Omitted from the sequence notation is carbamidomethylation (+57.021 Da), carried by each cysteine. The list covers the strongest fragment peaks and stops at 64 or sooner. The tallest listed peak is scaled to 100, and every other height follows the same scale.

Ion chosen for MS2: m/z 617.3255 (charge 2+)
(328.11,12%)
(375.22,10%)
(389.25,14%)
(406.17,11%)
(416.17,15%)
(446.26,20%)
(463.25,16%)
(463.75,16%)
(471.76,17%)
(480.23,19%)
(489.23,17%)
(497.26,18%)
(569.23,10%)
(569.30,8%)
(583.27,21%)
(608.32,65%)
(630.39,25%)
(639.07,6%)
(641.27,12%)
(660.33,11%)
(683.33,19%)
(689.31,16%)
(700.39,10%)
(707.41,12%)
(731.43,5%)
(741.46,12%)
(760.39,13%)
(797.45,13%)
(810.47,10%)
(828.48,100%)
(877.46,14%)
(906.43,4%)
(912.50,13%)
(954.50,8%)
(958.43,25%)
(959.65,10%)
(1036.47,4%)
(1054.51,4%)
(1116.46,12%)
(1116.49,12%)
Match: QYNPTAIADLK [firm, 99%]
PTMs: none
Precursor error: -3.0 ppm
Explained intensity: 45%
Bonds covered: 6 of 10
Protein: Endothelin-converting enzyme/putative endopeptidase (SAMN05444388_108136, A0A1M5RHI3)
Position in protein: 264-274
Observed mass: 1232.636 Da
Fragment ions:
(328.11,12%) n/a
(375.22,10%) y3
(389.25,14%) n/a
(406.17,11%) b3
(416.17,15%) n/a
(446.26,20%) y4
(463.25,16%) y9-NH3²⁺
(463.75,16%) y9-NH3²⁺ iso1
(471.76,17%) y9²⁺
(480.23,19%) n/a
(489.23,17%) n/a
(497.26,18%) n/a
(569.23,10%) n/a
(569.30,8%) n/a
(583.27,21%) n/a
(608.32,65%) parent-H2O²⁺
(630.39,25%) y6
(639.07,6%) n/a
(641.27,12%) n/a
(660.33,11%) n/a
(683.33,19%) n/a
(689.31,16%) n/a
(700.39,10%) n/a
(707.41,12%) n/a
(731.43,5%) y7
(741.46,12%) n/a
(760.39,13%) n/a
(797.45,13%) n/a
(810.47,10%) y8-H2O
(828.48,100%) y8
(877.46,14%) n/a
(906.43,4%) n/a
(912.50,13%) n/a
(954.50,8%) n/a
(958.43,25%) n/a
(959.65,10%) n/a
(1036.47,4%) n/a
(1054.51,4%) n/a
(1116.46,12%) n/a
(1116.49,12%) n/a

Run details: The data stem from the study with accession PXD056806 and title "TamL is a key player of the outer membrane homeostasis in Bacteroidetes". The sample material stems from Flavobacterium johnsoniae. Sample details: medium: CYE medium. Proteins were digested with trypsin. The instrument was timsTOF Pro.